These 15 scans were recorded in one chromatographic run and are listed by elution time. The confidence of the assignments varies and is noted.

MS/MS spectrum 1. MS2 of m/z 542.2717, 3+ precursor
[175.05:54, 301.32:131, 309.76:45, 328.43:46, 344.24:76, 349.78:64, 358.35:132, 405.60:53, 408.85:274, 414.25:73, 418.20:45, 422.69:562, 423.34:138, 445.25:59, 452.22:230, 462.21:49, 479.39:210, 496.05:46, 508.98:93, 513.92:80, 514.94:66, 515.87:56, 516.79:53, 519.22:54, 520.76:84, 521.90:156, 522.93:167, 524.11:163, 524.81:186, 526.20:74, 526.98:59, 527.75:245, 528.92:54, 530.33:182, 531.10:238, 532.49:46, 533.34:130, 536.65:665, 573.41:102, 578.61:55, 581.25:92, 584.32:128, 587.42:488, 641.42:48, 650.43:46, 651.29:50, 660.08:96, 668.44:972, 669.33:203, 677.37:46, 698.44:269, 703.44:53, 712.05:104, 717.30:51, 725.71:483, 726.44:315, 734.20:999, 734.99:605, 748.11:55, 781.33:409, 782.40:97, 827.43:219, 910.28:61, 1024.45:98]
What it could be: {"(+229.16)-NTRNEISEM(+31.99)NR": "fairly confident"}
Formula: C60[13C]4H110N21[15N]O25S; Matched intensity: 52%; Backbone bonds with an ion: 9 of 10; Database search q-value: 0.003; From protein: Keratin, type II cytoskeletal 7 (KRT7, P08729); Taxon: Homo sapiens
Annotation:
| m/z | ion |
|---|---|
| 175.05 | y(1) |
| 301.32 | b(3)++ |
| 344.24 | b(1) |
| 358.35 | b(4)++ |
| 422.69 | b(5)++ |
| 445.25 | b(2) |
| 452.22 | y(3) |
| 479.39 | b(6)++ |
| 522.93 | b(7)++ |
| 536.65 | prec-H2O+++ |
| 573.41 | a(3) |
| 581.25 | y(4) |
| 584.32 | b(3)-NH3 |
| 587.42 | b(8)++ |
| 641.42 | y(10)++ |
| 651.29 | y(5)-NH3 |
| 660.08 | b(9)-H2O++ |
| 668.44 | y(5) |
| 669.33 | y(5) M+1 |
| 698.44 | b(4)-NH3 |
| 725.71 | b(10)++ |
| 781.33 | y(6) |
| 782.40 | y(6) M+1 |
| 910.28 | y(7) |
| 1024.45 | y(8) |

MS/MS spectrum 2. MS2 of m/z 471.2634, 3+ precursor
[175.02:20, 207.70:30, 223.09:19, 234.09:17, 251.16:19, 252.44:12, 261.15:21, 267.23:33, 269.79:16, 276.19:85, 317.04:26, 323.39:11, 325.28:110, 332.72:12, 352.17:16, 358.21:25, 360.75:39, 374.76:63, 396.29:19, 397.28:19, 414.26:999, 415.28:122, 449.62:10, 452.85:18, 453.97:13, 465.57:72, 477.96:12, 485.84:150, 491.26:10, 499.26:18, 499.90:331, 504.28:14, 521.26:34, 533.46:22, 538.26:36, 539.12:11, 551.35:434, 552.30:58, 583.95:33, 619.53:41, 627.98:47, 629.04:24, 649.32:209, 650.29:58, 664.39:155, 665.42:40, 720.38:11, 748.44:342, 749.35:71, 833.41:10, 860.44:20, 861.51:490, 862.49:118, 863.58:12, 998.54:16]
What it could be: {"(+229.16)-QM(+31.99)QVLHPAAR": "fairly confident"}
Formula: C57[13C]4H103N18[15N]O17S; Matched intensity: 84%; Backbone bonds with an ion: 8 of 9; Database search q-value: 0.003; From protein: T-complex protein 1 subunit delta (CCT4, P50991); Taxon: Homo sapiens
Annotation:
| m/z | ion |
|---|---|
| 207.70 | y(4)++ |
| 261.15 | b(2)++ |
| 267.23 | y(5)-H2O++ |
| 276.19 | y(5)++ |
| 325.28 | b(3)++ |
| 358.21 | b(1) |
| 374.76 | b(4)++ |
| 414.26 | y(4) |
| 415.28 | y(4) M+1 |
| 499.90 | b(6)++ |
| 521.26 | b(2) |
| 551.35 | y(5) |
| 552.30 | y(5) M+1 |
| 583.95 | b(8)++ |
| 619.53 | b(9)++ |
| 649.32 | b(3) |
| 650.29 | b(3) M+1 |
| 664.39 | y(6) |
| 665.42 | y(6) M+1 |
| 748.44 | b(4) |
| 749.35 | b(4) M+1 |
| 861.51 | b(5) |
| 862.49 | b(5) M+1 |
| 998.54 | b(6) |

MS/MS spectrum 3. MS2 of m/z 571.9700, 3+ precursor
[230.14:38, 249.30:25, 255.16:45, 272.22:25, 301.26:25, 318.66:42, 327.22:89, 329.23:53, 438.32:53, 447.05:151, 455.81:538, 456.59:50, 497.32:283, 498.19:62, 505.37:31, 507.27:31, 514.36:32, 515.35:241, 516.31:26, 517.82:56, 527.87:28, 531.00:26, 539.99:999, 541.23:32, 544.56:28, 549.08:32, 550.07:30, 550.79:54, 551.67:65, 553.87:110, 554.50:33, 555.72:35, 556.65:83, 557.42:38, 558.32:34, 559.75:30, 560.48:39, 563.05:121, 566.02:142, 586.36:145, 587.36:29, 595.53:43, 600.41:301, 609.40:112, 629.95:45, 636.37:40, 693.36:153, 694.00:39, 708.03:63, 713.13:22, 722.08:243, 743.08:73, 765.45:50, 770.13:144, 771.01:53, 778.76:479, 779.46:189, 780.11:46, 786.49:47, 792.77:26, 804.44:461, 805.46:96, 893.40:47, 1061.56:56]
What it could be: {"(+229.16)-VGEAW(+31.99)QERPGAPR": "fairly confident"}
Formula: C71[13C]4H117N22[15N]O23; Matched intensity: 48%; Backbone bonds with an ion: 7 of 12; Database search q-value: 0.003; From protein: Zinc finger protein 185 (ZNF185, O15231); Taxon: Homo sapiens
Annotation:
| m/z | ion |
|---|---|
| 272.22 | y(2) |
| 301.26 | a(1) |
| 327.22 | y(6)++ |
| 329.23 | b(1) |
| 447.05 | y(8)-H2O++ |
| 455.81 | y(8)++ |
| 497.32 | y(5) |
| 498.19 | y(5) M+1 |
| 515.35 | b(3) |
| 516.31 | b(3) M+1 |
| 566.02 | prec-H2O+++ |
| 586.36 | b(4) |
| 587.36 | b(4) M+1 |
| 600.41 | y(10)++ |
| 609.40 | b(8)++ |
| 693.36 | y(12)++ |
| 722.08 | b(11)++ |
| 786.49 | b(5)-H2O |
| 804.44 | b(5) |
| 805.46 | b(5) M+1 |
| 1061.56 | b(7) |

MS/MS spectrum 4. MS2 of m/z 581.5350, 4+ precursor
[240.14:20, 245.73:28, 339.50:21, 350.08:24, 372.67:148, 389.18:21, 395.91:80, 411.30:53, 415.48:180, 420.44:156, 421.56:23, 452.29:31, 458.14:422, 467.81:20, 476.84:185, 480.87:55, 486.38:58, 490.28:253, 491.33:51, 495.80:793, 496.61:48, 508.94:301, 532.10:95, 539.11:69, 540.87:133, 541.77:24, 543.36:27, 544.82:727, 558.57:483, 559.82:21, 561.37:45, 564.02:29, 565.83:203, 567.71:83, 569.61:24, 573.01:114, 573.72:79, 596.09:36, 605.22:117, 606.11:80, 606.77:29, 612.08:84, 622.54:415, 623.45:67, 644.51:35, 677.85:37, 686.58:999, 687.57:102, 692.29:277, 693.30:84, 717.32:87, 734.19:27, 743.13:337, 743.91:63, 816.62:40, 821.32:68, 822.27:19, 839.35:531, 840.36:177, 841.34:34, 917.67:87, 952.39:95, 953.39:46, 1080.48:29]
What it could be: {"(+229.16)-RAM(+15.99)ADPEVQQIMSDPAM(+31.99)R": "doubtful", "(+229.16)-RAM(+15.99)ADPEVQQIM(+31.99)SDPAMR": "doubtful"}
Annotation for the leading candidate:
| m/z | ion |
|---|---|
| 420.44 | y(7)++ |
| 476.84 | y(8)++ |
| 508.94 | b(7)++ |
| 540.87 | y(9)++ |
| 558.57 | b(8)++ |
| 605.22 | y(10)++ |
| 622.54 | b(9)++ |
| 686.58 | b(10)++ |
| 743.13 | b(11)++ |
| 821.32 | y(7)-H2O |
| 822.27 | y(7)-H2O M+1 |
| 839.35 | y(7) |
| 840.36 | y(7) M+1 |
| 952.39 | y(8) |
| 953.39 | y(8) M+1 |
| 1080.48 | y(9) |

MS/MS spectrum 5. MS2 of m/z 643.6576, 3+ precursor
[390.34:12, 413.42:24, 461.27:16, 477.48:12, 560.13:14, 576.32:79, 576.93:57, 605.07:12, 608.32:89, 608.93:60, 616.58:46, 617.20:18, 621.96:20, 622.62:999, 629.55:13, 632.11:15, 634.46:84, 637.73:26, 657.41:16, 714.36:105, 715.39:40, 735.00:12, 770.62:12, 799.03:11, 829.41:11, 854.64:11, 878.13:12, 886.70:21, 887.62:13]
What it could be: {"(+229.16)-RFYEQM(+15.99)N(+0.98)GPVAGASR": "confident"}
Formula: C80[13C]4H130N23[15N]O26S; Matched intensity: 17%; Backbone bonds with an ion: 4 of 14; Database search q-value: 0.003; From protein: Elongation factor 1-delta (EEF1D, P29692); Taxon: Homo sapiens
Annotation:
| m/z | ion |
|---|---|
| 413.42 | b(4)++ |
| 608.32 | b(7)++ or y(12)-H2O++ |
| 637.73 | prec-H2O+++ |
| 657.41 | y(7) |
| 714.36 | y(8) |
| 715.39 | y(8) M+1 |
| 829.41 | y(9) |

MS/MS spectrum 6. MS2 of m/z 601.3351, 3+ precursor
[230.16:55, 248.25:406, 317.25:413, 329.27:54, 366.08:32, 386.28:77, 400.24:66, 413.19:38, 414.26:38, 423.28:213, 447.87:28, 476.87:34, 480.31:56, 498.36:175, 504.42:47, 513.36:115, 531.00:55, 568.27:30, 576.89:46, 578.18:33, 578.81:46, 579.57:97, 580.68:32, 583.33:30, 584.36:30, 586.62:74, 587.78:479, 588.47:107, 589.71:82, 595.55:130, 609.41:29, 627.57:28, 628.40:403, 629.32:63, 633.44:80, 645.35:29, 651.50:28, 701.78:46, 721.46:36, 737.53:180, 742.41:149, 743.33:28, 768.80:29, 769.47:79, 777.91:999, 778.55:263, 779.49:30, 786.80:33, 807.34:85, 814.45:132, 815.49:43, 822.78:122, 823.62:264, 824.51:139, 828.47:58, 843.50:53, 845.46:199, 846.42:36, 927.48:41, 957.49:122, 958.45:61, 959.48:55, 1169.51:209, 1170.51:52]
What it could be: {"(+229.16)-VAIDNTNPDAASRAR selected as M+2": "fairly confident"}
Formula: C71[13C]4H127N24[15N]O26; Matched intensity: 31%; Backbone bonds with an ion: 7 of 14; From protein: Bifunctional polynucleotide phosphatase/kinase (PNKP, Q96T60); Taxon: Homo sapiens
Annotation:
| m/z | ion |
|---|---|
| 329.27 | b(1) |
| 400.24 | b(2) |
| 513.36 | b(3) |
| 628.40 | b(4) |
| 629.32 | b(4) M+1 |
| 742.41 | b(5) |
| 743.33 | b(5) M+1 |
| 777.91 | b(13)++ |
| 957.49 | y(9) or b(7) |
| 1169.51 | b(9) |
| 1170.51 | b(9) M+1 |

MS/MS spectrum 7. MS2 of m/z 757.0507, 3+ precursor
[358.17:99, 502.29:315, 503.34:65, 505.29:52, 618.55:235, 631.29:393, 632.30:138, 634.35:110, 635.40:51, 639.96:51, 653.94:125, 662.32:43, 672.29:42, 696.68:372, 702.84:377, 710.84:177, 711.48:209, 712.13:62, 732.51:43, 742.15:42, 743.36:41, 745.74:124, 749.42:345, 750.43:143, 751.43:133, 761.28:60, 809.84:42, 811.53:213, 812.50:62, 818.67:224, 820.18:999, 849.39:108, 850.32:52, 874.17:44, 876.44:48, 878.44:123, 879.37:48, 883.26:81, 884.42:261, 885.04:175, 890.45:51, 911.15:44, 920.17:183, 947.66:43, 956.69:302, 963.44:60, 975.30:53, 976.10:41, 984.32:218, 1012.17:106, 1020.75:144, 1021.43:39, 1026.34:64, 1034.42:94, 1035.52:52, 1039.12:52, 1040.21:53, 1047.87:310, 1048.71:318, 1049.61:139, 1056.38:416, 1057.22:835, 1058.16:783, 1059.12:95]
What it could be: {"(+229.16)-QFEDEK(+229.16)ANW(+31.99)EAQQR": "fairly confident"}
Formula: C92[13C]8H151N25[15N]2O33; Matched intensity: 53%; Backbone bonds with an ion: 13 of 13; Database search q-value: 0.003; From protein: Septin-7 (SEPTIN7, Q16181); Taxon: Homo sapiens
Annotation:
| m/z | ion |
|---|---|
| 358.17 | b(1) |
| 502.29 | y(4) |
| 503.34 | y(4) M+1 |
| 505.29 | b(2) |
| 618.55 | b(6)++ |
| 631.29 | y(5) |
| 632.30 | y(5) M+1 |
| 634.35 | b(3) |
| 635.40 | b(3) M+1 |
| 653.94 | b(7)++ |
| 696.68 | y(9)++ |
| 710.84 | b(8)++ |
| 749.42 | b(4) |
| 750.43 | b(4) M+1 |
| 818.67 | y(11)++ |
| 820.18 | b(9)++ |
| 849.39 | y(6) |
| 850.32 | y(6) M+1 |
| 878.44 | b(5) |
| 879.37 | b(5) M+1 |
| 883.26 | y(12)++ |
| 884.42 | b(10)++ |
| 920.17 | b(11)++ |
| 956.69 | y(13)++ |
| 963.44 | y(7) |
| 984.32 | b(12)++ |
| 1034.42 | y(8) |
| 1035.52 | y(8) M+1 |
| 1047.87 | b(13)++ |

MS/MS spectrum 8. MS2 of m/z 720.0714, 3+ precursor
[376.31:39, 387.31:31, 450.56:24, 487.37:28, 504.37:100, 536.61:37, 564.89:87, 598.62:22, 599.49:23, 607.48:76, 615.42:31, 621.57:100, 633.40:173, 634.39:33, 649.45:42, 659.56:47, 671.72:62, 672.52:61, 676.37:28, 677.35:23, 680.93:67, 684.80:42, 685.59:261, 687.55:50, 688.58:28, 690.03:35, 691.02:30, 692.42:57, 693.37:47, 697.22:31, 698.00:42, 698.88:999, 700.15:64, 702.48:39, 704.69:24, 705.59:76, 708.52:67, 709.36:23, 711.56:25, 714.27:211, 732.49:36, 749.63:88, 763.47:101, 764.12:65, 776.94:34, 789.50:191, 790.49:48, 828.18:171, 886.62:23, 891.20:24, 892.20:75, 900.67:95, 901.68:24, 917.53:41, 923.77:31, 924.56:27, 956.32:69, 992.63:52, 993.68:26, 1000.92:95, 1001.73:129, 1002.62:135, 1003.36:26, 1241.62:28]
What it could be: {"(+229.16)-Q(+0.98)REELGQGLQGVEQK(+229.16)": "confident"}
Formula: C86[13C]8H158N24[15N]2O31; Matched intensity: 32%; Backbone bonds with an ion: 9 of 14; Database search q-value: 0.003; From protein: Cytoskeleton-associated protein 4 (CKAP4, Q07065); Taxon: Homo sapiens
Annotation:
| m/z | ion |
|---|---|
| 376.31 | y(1) |
| 504.37 | y(2) |
| 564.89 | b(8)++ |
| 615.42 | y(3)-H2O |
| 621.57 | b(9)++ |
| 633.40 | y(3) |
| 634.39 | y(3) M+1 |
| 685.59 | b(10)++ |
| 732.49 | y(4) |
| 763.47 | b(12)++ |
| 789.50 | y(5) |
| 790.49 | y(5) M+1 |
| 828.18 | b(13)++ |
| 886.62 | b(5) |
| 900.67 | y(14)++ |
| 917.53 | y(6) |
| 1241.62 | b(9) |

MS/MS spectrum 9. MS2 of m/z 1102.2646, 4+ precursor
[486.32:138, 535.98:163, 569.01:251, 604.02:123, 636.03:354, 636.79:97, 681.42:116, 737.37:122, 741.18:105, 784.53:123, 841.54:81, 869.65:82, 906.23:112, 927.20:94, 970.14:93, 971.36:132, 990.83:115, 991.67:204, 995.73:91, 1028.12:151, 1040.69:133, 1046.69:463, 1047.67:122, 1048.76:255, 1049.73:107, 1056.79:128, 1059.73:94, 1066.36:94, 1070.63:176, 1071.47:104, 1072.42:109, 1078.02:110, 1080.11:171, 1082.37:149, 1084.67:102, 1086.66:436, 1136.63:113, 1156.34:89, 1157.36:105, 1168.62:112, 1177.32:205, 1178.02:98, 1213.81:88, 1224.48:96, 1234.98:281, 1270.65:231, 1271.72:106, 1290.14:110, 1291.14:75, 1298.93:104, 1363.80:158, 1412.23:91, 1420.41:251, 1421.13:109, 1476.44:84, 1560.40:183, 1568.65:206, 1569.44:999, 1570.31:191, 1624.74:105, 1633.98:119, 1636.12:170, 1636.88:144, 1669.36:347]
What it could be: {"(+229.16)-TAM(+15.99)STPHVAEPAENEQDEQDENGAEASADLRADAM(+31.99)AK(+229.16)": "doubtful"}
Annotation:
| m/z | ion |
|---|---|
| 486.32 | b(7)++ |
| 535.98 | b(8)++ |
| 569.01 | y(8)++ |
| 636.03 | b(10)++ |
| 681.42 | y(4) |
| 737.37 | b(5) |
| 741.18 | y(12)++ |
| 784.53 | b(13)++ |
| 869.65 | y(15)++ |
| 906.23 | b(15)++ |
| 970.14 | b(16)++ |
| 971.36 | b(7) |
| 1048.76 | y(18)++ |
| 1070.63 | b(8) |
| 1071.47 | b(8) M+1 |
| 1136.63 | y(8) |
| 1156.34 | b(19)++ |
| 1177.32 | y(20)++ |
| 1213.81 | b(20)++ |
| 1234.98 | y(21)++ |
| 1270.65 | b(10) |
| 1271.72 | b(10) M+1 |
| 1298.93 | y(22)++ |
| 1363.80 | b(23)++ |
| 1420.41 | y(24)++ |
| 1568.65 | y(27)++ |
| 1636.12 | b(29)++ |

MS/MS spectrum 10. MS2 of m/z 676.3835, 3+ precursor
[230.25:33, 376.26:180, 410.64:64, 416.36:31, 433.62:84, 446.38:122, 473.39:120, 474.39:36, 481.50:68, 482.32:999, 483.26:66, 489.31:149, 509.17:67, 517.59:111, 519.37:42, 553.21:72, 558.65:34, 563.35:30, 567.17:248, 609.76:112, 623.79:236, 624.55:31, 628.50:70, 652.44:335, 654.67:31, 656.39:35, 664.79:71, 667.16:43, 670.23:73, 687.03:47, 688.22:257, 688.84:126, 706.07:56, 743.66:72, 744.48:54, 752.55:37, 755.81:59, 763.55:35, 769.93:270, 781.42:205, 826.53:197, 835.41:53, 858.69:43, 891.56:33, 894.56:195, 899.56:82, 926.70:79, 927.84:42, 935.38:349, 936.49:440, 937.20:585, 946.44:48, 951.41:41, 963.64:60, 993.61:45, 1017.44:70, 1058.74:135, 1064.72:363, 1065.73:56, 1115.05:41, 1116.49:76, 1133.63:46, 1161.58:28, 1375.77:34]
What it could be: {"(+229.16)-GM(+31.99)LREDAVLEYLK(+229.16)": "fairly confident"}
Formula: C84[13C]8H153N19[15N]2O27S; Matched intensity: 53%; Backbone bonds with an ion: 8 of 12; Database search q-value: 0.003; From protein: Moesin (MSN, P26038); Taxon: Homo sapiens
Annotation:
| m/z | ion |
|---|---|
| 376.26 | y(1) |
| 473.39 | b(6)-H2O++ |
| 482.32 | b(6)++ |
| 489.31 | y(2) |
| 517.59 | b(7)++ |
| 563.35 | b(3) |
| 567.17 | b(8)++ |
| 623.79 | b(9)++ |
| 652.44 | y(3) |
| 688.22 | b(10)++ |
| 763.55 | y(4)-H2O |
| 769.93 | b(11)++ |
| 781.42 | y(4) |
| 826.53 | b(12)++ |
| 894.56 | y(5) |
| 946.44 | b(6)-NH3 |
| 993.61 | y(6) |
| 1017.44 | b(7)-NH3 |
| 1064.72 | y(7) |
| 1065.73 | y(7) M+1 |
| 1133.63 | b(8) |
| 1375.77 | b(10) |

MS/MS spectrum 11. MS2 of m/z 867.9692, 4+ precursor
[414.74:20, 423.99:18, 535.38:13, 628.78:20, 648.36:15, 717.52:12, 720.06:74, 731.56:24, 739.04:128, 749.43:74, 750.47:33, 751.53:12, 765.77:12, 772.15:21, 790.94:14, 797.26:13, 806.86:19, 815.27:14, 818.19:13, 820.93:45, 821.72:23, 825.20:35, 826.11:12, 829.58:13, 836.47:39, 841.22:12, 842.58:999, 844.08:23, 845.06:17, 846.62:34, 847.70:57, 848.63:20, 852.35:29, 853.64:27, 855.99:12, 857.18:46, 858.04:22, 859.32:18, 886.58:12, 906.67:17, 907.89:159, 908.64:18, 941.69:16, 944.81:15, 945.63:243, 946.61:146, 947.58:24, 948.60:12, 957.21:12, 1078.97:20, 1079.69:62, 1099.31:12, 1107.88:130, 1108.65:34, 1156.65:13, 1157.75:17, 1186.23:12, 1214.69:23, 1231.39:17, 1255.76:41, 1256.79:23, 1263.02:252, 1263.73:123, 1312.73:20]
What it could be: {"(+229.16)-ASFITPVPGGVGPM(+15.99)TVAM(+31.99)LMQSTVESAK(+229.16)R": "doubtful", "(+229.16)-ASFITPVPGGVGPMTVAM(+31.99)LM(+15.99)QSTVESAK(+229.16)R": "doubtful"}
Annotation for the leading candidate:
| m/z | ion |
|---|---|
| 731.56 | b(5)-H2O |
| 739.04 | y(18)+++ |
| 749.43 | b(5) |
| 750.47 | b(5) M+1 |
| 842.58 | y(22)+++ |
| 846.62 | b(6) |
| 857.18 | y(13)++ |
| 907.89 | y(24)+++ |
| 945.63 | b(7) |
| 946.61 | b(7) M+1 |
| 1078.97 | y(17)++ |
| 1107.88 | y(18)++ |
| 1255.76 | b(11) |
| 1256.79 | b(11) M+1 |
| 1263.02 | y(22)++ |
| 1312.73 | b(12) |

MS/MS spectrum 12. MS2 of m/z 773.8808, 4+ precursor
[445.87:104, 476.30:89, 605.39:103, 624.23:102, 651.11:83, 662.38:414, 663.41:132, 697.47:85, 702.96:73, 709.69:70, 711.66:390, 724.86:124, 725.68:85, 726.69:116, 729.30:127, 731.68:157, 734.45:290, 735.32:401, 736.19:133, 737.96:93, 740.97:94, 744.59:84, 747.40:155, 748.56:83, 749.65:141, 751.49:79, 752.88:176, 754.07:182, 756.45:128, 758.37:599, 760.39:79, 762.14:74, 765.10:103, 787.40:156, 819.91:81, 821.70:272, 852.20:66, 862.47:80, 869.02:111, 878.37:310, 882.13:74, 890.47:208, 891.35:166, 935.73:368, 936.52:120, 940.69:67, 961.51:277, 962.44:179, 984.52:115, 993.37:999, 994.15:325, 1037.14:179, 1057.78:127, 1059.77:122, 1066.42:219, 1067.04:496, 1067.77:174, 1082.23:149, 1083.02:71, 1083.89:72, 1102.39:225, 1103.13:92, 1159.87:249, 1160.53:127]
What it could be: {"(+229.16)-VM(+15.99)EGLDAFDDLM(+31.99)QHTHIQPWYLR": "fairly confident"}
Formula: C135[13C]4H207N34[15N]O41S2; Matched intensity: 49%; Backbone bonds with an ion: 14 of 22; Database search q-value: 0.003; From protein: Prostaglandin E synthase 2 (PTGES2, Q9H7Z7); Taxon: Homo sapiens
Annotation:
| m/z | ion |
|---|---|
| 476.30 | b(2) |
| 605.39 | b(3) |
| 624.23 | y(14)+++ |
| 662.38 | b(4) |
| 663.41 | b(4) M+1 |
| 711.66 | y(16)+++ |
| 726.69 | b(11)++ |
| 734.45 | y(5) |
| 735.32 | y(17)+++ |
| 821.70 | y(12)++ |
| 862.47 | y(6) |
| 878.37 | y(13)++ |
| 890.47 | b(6) |
| 935.73 | y(14)++ |
| 940.69 | b(14)++ |
| 961.51 | b(7) |
| 962.44 | b(7) M+1 |
| 993.37 | y(15)++ |
| 1059.77 | b(16)++ |
| 1066.42 | y(16)++ |
| 1102.39 | y(17)++ |
| 1159.87 | y(18)++ |

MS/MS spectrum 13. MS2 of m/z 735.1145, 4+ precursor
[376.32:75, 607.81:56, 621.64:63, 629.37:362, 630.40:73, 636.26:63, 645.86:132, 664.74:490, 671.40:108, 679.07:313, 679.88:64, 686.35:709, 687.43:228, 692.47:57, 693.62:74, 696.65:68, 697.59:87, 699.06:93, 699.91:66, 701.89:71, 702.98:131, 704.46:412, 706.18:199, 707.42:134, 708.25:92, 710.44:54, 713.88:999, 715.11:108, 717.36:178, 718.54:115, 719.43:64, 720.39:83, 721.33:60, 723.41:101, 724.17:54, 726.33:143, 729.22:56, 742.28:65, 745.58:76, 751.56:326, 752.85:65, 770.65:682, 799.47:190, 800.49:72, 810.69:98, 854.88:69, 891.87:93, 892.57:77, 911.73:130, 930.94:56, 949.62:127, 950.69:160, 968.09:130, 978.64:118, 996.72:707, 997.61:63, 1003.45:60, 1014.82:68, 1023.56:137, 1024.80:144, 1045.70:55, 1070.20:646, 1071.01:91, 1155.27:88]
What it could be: {"(+229.16)-YSHD(-18.01)FNFHINYGDLGFLGPEDLR": "doubtful", "(+229.16)-YS(-18.01)HDFNFHINYGDLGFLGPEDLR": "doubtful", "(+229.16)-YSHDFNFHINYGD(-18.01)LGFLGPEDLR": "doubtful"}
Annotation for the leading candidate:
| m/z | ion |
|---|---|
| 629.37 | y(5) |
| 645.86 | b(14)+++ |
| 664.74 | b(15)+++ |
| 686.35 | y(6) |
| 687.43 | y(6) M+1 |
| 713.88 | b(16)+++ |
| 717.36 | y(13)-H2O++ |
| 726.33 | y(13)++ |
| 751.56 | b(17)+++ |
| 770.65 | b(18)+++ |
| 799.47 | y(7) |
| 800.49 | y(7) M+1 |
| 911.73 | b(13)++ |
| 968.09 | b(14)++ |
| 996.72 | b(15)++ |
| 1003.45 | y(9) |
| 1070.20 | b(16)++ |
| 1155.27 | b(18)++ |

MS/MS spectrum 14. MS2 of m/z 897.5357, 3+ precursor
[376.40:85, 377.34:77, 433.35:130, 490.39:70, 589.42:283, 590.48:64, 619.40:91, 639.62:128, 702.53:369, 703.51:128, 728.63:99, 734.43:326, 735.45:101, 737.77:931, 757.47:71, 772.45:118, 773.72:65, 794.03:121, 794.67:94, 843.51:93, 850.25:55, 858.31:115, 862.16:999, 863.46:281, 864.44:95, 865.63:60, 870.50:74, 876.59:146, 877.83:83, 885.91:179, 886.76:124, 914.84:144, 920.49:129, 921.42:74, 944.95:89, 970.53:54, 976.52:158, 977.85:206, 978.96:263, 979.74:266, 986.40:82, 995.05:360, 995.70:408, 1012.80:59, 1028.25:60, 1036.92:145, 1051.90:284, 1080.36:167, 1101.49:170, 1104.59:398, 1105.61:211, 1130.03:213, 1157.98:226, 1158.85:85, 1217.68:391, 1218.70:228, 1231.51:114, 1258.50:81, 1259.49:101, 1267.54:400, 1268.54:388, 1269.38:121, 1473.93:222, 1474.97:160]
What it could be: {"(+229.16)-FIEDELQIPVK(+229.16)W(+31.99)IGVGK(+229.16)": "fairly confident"}
Formula: C118[13C]12H207N24[15N]3O33; Matched intensity: 60%; Backbone bonds with an ion: 15 of 16; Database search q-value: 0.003; From protein: Adenylosuccinate synthetase isozyme 2 (ADSS2, P30520); Taxon: Homo sapiens
Annotation:
| m/z | ion |
|---|---|
| 376.40 | y(1) |
| 433.35 | y(2) |
| 490.39 | b(2) |
| 589.42 | y(4) |
| 590.48 | y(4) M+1 |
| 619.40 | b(3) |
| 639.62 | y(7)++ |
| 702.53 | y(5) |
| 703.51 | y(5) M+1 |
| 734.43 | b(4) |
| 735.45 | b(4) M+1 |
| 737.77 | y(9)++ |
| 772.45 | y(16)+++ |
| 794.03 | y(10)++ |
| 858.31 | y(11)++ |
| 863.46 | b(5) |
| 864.44 | b(5) M+1 |
| 885.91 | b(11)++ |
| 914.84 | y(12)++ |
| 920.49 | y(6) |
| 921.42 | y(6) M+1 |
| 976.52 | b(6) |
| 995.05 | b(12)++ |
| 1036.92 | y(14)++ |
| 1051.90 | b(13)++ |
| 1080.36 | b(14)++ |
| 1101.49 | y(15)++ |
| 1104.59 | b(7) |
| 1105.61 | b(7) M+1 |
| 1130.03 | b(15)++ |
| 1157.98 | y(16)++ or b(16)++ |
| 1217.68 | b(8) |
| 1218.70 | b(8) M+1 |
| 1473.93 | y(9) |
| 1474.97 | y(9) M+1 |

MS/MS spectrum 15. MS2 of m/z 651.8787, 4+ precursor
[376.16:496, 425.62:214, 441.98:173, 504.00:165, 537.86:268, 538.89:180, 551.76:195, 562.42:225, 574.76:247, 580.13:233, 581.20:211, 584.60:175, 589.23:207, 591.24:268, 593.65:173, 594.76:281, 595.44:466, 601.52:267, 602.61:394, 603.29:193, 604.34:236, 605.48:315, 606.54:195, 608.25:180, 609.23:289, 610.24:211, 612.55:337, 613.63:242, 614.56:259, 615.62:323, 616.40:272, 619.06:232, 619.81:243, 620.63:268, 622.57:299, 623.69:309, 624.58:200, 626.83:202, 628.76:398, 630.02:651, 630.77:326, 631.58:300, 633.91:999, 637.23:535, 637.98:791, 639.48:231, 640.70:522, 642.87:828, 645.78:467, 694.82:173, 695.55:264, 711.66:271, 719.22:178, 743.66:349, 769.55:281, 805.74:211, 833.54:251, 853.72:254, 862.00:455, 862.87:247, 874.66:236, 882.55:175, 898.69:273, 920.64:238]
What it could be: {"(+229.16)-ELAILLGM(+31.99)LDPAEK(+229.16)DEK(+229.16)": "fairly confident"}
Formula: C107[13C]12H201N22[15N]3O36S; Matched intensity: 15%; Backbone bonds with an ion: 7 of 16; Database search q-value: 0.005; From protein: Peroxiredoxin-6 (PRDX6, P30041); Taxon: Homo sapiens
Annotation:
| m/z | ion |
|---|---|
| 376.16 | y(1) |
| 551.76 | b(8)++ |
| 637.98 | y(7)++ |
| 695.55 | y(8)++ |
| 769.55 | b(5) |
| 833.54 | y(10)++ |
| 862.00 | y(11)++ |
| 882.55 | b(6) |

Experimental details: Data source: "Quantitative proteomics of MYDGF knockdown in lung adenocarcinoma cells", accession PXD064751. Taxonomy: Homo sapiens. The proteins had been digested by trypsin. The fragmentation method was CID, and the measurements were made on Orbitrap Fusion Lumos. Fragment masses are of low resolution, good to about 0.5 m/z.